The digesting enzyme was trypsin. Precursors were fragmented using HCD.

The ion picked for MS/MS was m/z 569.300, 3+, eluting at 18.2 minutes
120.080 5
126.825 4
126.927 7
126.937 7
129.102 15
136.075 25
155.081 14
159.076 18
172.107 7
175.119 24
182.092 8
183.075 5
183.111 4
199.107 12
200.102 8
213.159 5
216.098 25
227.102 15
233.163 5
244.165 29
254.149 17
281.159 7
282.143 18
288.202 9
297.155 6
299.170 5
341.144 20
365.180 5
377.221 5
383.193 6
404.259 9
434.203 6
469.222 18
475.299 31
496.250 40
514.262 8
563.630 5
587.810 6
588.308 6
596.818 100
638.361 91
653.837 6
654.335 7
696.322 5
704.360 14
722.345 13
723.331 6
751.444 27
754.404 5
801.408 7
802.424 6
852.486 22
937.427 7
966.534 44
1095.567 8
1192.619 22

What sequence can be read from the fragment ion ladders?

Since the precursor at m/z 569.300 has charge 3+, its neutral mass is 1704.878 Da.

y ions: C-terminus first, starting mass water plus a proton (19.018):
y1 175.119: +156.101 = R
y3 404.259: +229.140 = a mass that would fit K + T
y4 475.299: +71.040 = A
y5 638.361: +163.062 = Y
y6 751.444: +113.083 = L/I
y7 852.486: +101.042 = T
y8 966.534: +114.048 = N
y9 1095.567: +129.033 = E
y10 1192.619: +97.052 = P
Whole peptide (MH+) minus the last y ion: 513.27 = a gap of unknown composition

b series, N-terminal end first, starting from the mass of a proton (1.007):
b2 200.102: +199.095 = a mass that would fit A + Q
b3 299.170: +99.068 = V
b5 514.262: +215.092 = a mass that would fit N + T, or Q + S

Partial sequence: [199.095 Da]V[215.092 Da]PENTLYA[229.140 Da]R. Any L could be I.

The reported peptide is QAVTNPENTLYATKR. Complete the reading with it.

Gap 199.095 -> QA (199.096)
Gap 215.092 -> TN (215.091)
Gap 229.140 -> TK (229.143)
The peptide's calculated mass is 1704.879 Da.

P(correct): 0.99
Fragment annotation: [(175.119, "y1"), (404.259, "y3"), (475.299, "y4"), (638.361, "y5"), (751.444, "y6"), (852.486, "y7"), (966.534, "y8"), (1095.567, "y9"), (1192.619, "y10"), (596.818, "y10 2+"), (653.837, "y11 2+"), (704.360, "y12 2+"), (200.102, "b2"), (299.170, "b3"), (514.262, "b5"), (587.810, "y10-H2O 2+"), (588.308, "y10-NH3 2+"), (182.092, "b2-H2O"), (183.075, "b2-NH3"), (281.159, "b3-H2O"), (282.143, "b3-NH3"), (383.193, "b4-NH3"), (496.250, "b5-H2O"), (722.345, "b7-H2O"), (723.331, "b7-NH3"), (937.427, "b9-H2O"), (172.107, "a2"), (563.630, "parent-NH3 3+"), (199.107, "internal PE-CO"), (216.098, "internal TN"), (227.102, "internal PE"), (341.144, "internal NPE"), (136.075, "Y immonium"), (654.335, "y11 2+ isotope")]